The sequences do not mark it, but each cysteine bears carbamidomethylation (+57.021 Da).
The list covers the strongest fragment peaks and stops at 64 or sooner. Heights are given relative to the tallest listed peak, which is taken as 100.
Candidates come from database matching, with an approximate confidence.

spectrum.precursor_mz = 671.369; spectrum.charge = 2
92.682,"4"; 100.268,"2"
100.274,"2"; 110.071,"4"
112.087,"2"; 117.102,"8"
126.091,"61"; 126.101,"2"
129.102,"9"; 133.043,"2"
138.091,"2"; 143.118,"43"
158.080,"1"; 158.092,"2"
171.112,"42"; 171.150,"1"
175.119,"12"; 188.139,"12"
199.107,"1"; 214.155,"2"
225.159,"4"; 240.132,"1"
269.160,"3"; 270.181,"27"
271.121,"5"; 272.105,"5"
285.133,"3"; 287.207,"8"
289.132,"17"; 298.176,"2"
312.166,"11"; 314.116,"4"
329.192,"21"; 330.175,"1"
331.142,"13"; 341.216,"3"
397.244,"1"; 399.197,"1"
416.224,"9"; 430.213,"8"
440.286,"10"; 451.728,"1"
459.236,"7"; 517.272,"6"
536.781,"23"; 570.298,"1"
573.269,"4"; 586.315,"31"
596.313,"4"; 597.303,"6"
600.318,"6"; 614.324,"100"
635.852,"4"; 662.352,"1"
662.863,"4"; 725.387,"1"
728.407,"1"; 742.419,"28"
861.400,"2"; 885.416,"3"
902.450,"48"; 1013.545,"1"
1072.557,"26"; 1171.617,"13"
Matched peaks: 175.119 y1 | 329.192 y3 | 416.224 y4 | 517.272 y5 | 614.324 y6 | 742.419 y7 | 902.450 y8 | 451.728 y8++ | 1072.557 y9 | 536.781 y9++ | 1171.617 y10 | 586.315 y10++ | 635.852 y11++ | 171.112 b2 | 270.181 b3 | 440.286 b4 | 600.318 b5 | 728.407 b6 | 1013.545 b9 | 158.092 y1-NH3 | 312.166 y3-NH3 | 399.197 y4-NH3 | 596.313 y6-H2O | 597.303 y6-NH3 | 725.387 y7-NH3 | 885.416 y8-NH3 | 143.118 a2 | 199.107 internal PT | 289.132 internal CK | 331.142 internal K(+42.01)C | 430.213 internal VK(+42.01)C | 459.236 internal K(+42.01)CK | 112.087 imm R-NH3 | 126.091 imm K(ac)-NH3 | 133.043 imm C(cam)
Top hit: AVVK(+42.01)CKPTSPGR, near certain
Chemical formula: C57H100N18O17S; Explained intensity: 86%; Cleavages seen: 10 of 11; Measured neutral mass: 1340.723 Da; Stretches of unproven order: P10-G11

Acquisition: Sample details: method: data-dependent acquisition. Digestion enzyme: trypsin. Fragmentation used: HCD.